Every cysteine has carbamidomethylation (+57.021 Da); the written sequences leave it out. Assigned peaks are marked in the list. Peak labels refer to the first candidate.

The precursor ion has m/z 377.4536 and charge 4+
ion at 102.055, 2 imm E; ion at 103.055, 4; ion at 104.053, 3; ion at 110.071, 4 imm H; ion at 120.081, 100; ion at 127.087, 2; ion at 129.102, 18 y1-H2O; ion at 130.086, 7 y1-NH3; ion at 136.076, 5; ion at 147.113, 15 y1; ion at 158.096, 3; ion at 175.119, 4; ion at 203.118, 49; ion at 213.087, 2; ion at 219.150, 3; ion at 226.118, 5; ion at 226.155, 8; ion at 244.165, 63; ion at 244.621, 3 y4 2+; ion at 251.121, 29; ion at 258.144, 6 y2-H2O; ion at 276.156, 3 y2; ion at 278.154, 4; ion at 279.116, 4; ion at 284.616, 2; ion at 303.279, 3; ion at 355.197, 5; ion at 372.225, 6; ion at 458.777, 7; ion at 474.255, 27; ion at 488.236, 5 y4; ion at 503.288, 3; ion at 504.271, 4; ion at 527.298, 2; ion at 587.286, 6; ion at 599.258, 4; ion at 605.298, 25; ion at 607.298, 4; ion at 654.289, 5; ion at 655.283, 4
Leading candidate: KHSAILASPNPDEK
Confidence: about even
Also possible: none close

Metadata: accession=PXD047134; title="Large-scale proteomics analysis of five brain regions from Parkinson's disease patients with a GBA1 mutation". Origin (species): Homo sapiens. Sample details: material: brain tissue; clinical group: control. The protease used was trypsin. The peptide ions were fragmented by HCD; the mass spectrometer was Q Exactive HF.